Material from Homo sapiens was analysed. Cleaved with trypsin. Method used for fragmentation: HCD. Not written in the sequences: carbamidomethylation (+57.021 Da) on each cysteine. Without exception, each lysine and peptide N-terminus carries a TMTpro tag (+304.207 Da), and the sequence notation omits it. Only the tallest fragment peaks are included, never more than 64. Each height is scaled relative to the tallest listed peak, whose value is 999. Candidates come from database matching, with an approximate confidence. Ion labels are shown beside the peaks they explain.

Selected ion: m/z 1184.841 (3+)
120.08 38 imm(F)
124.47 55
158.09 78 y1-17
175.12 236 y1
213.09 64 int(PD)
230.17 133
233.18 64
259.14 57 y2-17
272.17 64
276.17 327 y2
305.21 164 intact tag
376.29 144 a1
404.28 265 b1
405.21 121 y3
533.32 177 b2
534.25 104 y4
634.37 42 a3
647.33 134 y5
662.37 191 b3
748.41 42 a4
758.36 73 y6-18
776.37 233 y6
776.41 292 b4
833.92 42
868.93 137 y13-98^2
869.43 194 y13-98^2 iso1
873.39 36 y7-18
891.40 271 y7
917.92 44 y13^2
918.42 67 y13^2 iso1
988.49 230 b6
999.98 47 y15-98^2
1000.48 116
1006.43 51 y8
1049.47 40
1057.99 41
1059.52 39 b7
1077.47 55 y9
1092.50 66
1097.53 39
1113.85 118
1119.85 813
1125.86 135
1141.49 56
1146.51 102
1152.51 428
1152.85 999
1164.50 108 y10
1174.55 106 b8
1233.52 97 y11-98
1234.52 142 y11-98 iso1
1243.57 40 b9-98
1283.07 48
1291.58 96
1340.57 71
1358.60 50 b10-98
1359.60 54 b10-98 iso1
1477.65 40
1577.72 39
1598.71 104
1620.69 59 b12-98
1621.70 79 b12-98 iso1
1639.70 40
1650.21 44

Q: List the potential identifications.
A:
1. VEENPDADS(ph)DFDAKS(ph)SADDEIEETR: 0.90
2. VEENPDADS(ph)DFDAKSS(ph)ADDEIEETR: 0.05
Positional isomers that this scan does not fully resolve.